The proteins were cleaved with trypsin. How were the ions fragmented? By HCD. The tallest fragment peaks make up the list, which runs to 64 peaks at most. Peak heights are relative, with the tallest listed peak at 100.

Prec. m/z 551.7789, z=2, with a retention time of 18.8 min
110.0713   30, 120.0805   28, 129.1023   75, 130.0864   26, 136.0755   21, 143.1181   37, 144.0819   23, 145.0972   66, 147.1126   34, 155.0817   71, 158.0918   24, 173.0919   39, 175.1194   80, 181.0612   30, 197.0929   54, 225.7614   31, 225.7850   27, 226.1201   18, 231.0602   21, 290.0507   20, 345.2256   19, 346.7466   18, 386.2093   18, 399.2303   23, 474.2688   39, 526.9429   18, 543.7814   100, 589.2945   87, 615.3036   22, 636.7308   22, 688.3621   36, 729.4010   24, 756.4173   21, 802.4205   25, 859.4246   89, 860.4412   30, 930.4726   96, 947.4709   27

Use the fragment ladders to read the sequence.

Charge 2+ and m/z 551.7789 put the neutral mass of the precursor at 1101.543 Da.

y series, reading in from the C-terminus, initial value water plus a proton (19.018):
y1 175.1194: +156.1016 = R
y3 345.2256: +170.1062 = a gap that could be A + V, or G + L/I
y4 474.2688: +129.0432 = E
y5 589.2945: +115.0257 = D
y6 688.3621: +99.0676 = V
y7 802.4205: +114.0584 = N
y8 859.4246: +57.0041 = G
y9 930.4726: +71.0480 = A
Interval from the last y ion to the full peptide (MH+): 172.08 = a gap that could be A + T

Partial sequence: (172.08 Da)AGNVDE(170.1062 Da)R.

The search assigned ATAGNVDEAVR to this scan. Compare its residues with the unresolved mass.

AT accounts for the 172.08 gap (calc. 172.085).
AV accounts for the 170.1062 gap (calc. 170.106).
The whole peptide comes to 1101.541 Da, against 1101.543 measured.

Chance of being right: 99%
Annotated peaks:
m/z 145.0972: a2
m/z 155.0817: b2-H2O
m/z 158.0918: y1-NH3
m/z 173.0919: b2
m/z 175.1194: y1
m/z 226.1201: b3-H2O
m/z 345.2256: y3
m/z 474.2688: y4
m/z 589.2945: y5
m/z 688.3621: y6
m/z 802.4205: y7
m/z 859.4246: y8
m/z 930.4726: y9